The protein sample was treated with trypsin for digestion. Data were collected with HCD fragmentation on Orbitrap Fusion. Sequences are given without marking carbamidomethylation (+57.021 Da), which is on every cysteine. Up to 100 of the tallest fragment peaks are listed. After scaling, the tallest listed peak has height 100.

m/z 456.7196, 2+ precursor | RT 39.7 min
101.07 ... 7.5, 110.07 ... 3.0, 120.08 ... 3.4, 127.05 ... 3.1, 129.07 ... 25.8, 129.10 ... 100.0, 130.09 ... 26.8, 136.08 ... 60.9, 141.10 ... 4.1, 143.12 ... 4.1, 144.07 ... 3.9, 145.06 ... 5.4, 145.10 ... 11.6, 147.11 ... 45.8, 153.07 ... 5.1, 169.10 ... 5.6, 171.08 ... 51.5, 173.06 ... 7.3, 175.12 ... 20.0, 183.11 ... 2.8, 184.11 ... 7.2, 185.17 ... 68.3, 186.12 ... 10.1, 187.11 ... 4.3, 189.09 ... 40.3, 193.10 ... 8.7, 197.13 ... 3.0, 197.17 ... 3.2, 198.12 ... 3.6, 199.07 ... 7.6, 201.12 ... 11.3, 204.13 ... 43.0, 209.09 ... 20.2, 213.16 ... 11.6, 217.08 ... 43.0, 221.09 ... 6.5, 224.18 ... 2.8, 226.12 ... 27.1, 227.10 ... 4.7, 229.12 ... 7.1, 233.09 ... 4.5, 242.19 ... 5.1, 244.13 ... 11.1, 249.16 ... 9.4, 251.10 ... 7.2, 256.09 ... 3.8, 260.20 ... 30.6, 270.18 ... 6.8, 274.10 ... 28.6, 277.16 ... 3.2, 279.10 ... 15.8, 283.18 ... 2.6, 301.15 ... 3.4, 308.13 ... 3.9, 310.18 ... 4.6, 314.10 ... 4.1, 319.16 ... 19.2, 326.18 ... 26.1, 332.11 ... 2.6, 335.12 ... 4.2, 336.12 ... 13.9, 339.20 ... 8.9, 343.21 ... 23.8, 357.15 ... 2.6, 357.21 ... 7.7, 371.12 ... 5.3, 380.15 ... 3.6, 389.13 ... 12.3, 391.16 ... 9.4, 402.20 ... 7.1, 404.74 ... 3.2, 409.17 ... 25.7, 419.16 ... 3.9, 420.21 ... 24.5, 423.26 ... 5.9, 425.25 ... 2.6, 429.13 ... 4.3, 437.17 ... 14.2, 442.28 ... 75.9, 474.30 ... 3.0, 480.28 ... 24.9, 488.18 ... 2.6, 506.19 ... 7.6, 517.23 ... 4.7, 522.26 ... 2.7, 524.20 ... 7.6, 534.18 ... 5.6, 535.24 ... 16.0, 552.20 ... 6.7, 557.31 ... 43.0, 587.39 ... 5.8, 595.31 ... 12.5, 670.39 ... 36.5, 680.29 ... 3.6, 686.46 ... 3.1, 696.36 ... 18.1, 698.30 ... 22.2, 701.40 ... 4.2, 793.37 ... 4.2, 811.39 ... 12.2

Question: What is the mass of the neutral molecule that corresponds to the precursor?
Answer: The neutral mass is 911.425 Da, from (m/z − 1.00728) × 2.

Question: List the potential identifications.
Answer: {"TDTDGYIK": 0.99}

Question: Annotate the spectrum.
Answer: y1-H2O (129.10) | y1-NH3 (130.09) | immonium Y (136.08) | y1 (147.11) | a2 (189.09) | b2-H2O (199.07) | b2 (217.08) | y2-H2O (242.19) | internal TDG-H2O (256.09) | y2 (260.20) | internal TDG (274.10) | internal DTD-H2O (314.10) | internal DTD (332.11) | internal DGY (336.12) | internal DTDG (389.13) | y3 (423.26) | internal TDGY (437.17) | y4 (480.28) | y5 (595.31) | y6 (696.36) | y7-H2O (793.37) | y7 (811.39)

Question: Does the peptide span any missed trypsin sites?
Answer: None were missed.

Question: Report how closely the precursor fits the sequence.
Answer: The deviation from the calculated m/z of 456.7191 is +1.1 ppm.

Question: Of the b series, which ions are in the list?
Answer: b2.